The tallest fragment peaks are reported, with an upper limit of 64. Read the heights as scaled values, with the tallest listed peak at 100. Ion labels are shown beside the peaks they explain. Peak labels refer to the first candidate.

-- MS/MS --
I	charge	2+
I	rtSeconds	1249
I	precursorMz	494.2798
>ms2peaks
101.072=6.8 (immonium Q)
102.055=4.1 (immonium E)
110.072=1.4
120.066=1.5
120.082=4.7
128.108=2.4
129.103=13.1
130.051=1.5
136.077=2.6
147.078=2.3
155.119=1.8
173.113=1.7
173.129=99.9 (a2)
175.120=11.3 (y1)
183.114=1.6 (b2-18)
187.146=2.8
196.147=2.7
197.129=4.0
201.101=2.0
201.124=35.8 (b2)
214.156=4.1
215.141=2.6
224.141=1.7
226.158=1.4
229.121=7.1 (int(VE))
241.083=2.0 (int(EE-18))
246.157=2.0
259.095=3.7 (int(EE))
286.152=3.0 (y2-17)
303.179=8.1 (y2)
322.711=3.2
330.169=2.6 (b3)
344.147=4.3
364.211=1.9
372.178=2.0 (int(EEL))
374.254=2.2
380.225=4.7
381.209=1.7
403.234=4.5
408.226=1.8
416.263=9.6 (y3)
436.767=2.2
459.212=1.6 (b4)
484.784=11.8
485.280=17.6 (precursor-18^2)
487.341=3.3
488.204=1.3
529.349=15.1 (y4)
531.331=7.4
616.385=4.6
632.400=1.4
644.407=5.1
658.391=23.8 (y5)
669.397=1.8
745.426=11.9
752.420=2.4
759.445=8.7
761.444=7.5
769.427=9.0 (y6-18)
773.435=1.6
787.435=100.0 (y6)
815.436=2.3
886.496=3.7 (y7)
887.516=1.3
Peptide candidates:
* TVEELIQR - near certain
Modified residues: none; Chemical formula: C42H74N12O15; Calculated mass: 986.5397 Da; Precursor mass error: +5.4 ppm; Explained intensity: 70%; Source protein: DNA-directed RNA polymerase subunit alpha (rpoA, A0A1M6GAI9); Peptide ends: one end was not made by the enzyme

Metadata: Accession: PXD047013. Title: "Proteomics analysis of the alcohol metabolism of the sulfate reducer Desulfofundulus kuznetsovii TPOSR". The biological material was derived from Desulfofundulus sp. TPOSR. Sample details: strain: TPOSR (DSM 110707); genome: GCF_011393055.1; material: cells; treatment: methanol (20 mM) as electron donor; time: mid-exponential phase. The proteins were cleaved with trypsin. The mass spectrometer used was Orbitrap Exploris 480, with HCD as the fragmentation method.